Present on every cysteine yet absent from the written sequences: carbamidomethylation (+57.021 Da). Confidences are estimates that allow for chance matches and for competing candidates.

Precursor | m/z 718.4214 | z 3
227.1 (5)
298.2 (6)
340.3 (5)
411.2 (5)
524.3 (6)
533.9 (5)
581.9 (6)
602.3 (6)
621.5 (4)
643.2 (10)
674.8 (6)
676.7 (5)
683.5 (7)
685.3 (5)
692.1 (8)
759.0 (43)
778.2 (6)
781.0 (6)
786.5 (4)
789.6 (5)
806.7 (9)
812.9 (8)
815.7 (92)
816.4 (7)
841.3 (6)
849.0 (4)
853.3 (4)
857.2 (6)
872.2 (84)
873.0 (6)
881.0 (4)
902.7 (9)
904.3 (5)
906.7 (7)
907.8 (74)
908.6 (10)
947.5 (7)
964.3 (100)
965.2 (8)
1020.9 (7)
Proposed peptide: ILLAILDCVHVTTIFPISK
Certainty: 0.99
Other candidates: nothing close
Molecular formula: C101H169N23O26S
Matched intensity: 73%
Backbone bonds with an ion: 8 of 18
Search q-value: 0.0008
Order taken from the database: D7-C8, V9-V11, T12-P16, I17-K19
Peak assignments: {"y17 2+": 964.3, "y14 2+": 815.7, "y15 2+": 872.2, "y16 2+": 907.8, "y13 2+": 759.0, "y17 3+": 643.2, "y14-H2O 2+": 806.7, "y8": 906.7, "b5": 524.3, "b16 2+": 904.3, "b2": 227.1, "b4": 411.2, "b3": 340.3, "y11 2+": 621.5}

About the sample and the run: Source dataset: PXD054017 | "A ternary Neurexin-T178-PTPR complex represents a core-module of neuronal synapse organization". The study's record names Mus musculus and Rattus norvegicus. The digesting enzyme was trypsin. Fragment ions were generated by CID. Fragment m/z values are accurate only to about 0.5.